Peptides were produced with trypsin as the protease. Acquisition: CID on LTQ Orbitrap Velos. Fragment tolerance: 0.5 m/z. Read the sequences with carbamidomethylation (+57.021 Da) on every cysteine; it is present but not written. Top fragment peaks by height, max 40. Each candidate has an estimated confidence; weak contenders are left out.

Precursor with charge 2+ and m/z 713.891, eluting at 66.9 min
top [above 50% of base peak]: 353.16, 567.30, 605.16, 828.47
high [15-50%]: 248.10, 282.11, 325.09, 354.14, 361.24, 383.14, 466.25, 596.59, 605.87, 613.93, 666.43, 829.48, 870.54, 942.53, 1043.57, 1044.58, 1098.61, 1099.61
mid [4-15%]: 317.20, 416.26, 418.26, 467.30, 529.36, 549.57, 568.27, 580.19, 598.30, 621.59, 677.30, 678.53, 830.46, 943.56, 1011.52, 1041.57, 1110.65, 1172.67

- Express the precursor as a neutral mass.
  By the relation M = (m/z − 1.00728) × 2, M is 1425.767 Da.

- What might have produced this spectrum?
  SLQGGNGFHIVGLK, probability 99%

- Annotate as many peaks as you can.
  1098.61 y11
613.93 y12²⁺
1099.61 y11 iso1
870.54 y8
666.43 y6
1110.65 b11
416.26 y4
317.20 y3
1011.52 b10
529.36 y5
1041.57 y10

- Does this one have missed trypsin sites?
  Count: 0.

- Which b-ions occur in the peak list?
  b10 and b11.

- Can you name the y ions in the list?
  y3, y4, y5, y6, y8, y10, y11 and y12.